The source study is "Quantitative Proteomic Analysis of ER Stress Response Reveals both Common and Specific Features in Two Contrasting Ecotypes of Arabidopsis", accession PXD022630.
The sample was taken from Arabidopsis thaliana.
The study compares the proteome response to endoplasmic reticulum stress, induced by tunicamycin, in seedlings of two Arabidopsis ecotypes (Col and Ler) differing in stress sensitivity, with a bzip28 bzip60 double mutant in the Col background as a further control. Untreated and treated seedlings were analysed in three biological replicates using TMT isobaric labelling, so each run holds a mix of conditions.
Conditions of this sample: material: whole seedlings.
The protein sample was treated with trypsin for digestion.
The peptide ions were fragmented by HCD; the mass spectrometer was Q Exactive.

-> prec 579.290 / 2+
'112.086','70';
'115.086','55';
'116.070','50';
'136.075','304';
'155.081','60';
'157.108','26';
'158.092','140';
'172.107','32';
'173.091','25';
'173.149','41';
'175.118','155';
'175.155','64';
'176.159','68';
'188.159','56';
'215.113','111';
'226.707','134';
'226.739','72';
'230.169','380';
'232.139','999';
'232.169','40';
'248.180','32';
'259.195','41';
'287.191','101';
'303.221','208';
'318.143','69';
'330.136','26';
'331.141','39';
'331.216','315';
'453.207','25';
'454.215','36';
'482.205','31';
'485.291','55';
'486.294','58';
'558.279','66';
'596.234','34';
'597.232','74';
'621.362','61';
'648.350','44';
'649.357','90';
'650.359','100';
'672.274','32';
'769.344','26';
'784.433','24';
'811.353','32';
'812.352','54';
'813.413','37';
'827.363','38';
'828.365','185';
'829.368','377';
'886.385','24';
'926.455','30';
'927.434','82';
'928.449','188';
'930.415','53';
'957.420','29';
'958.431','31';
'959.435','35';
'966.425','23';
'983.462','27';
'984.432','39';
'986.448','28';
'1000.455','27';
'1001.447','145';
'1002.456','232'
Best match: [TMT6plex]-TPGYYDGR
Probability: 0.99
Chemical formula: C49[13C]4H77N12[15N]O16
Calculated monoisotopic mass: 1156.5716 Da
Explained intensity: 49%
Bonds covered: 5 of 7
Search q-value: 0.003
Measured neutral mass: 1156.565 Da
Order not fixed by the main ion series: P2-G3, Y5-D6
Fragment assignments: 112.09 is immonium R-NH3, 136.08 is immonium Y, 157.11 is y1-H2O, 158.09 is y1-NH3, 175.12 is y1, 215.11 is y2-NH3, 230.17 is intact tag, 232.14 is y2, 303.22 is a1, 318.14 is int PGY, 330.14 is y3-NH3, 331.22 is b1, 485.29 is b3, 596.23 is int PGYYD, 648.35 is b4, 827.36 is y7, 983.46 is b7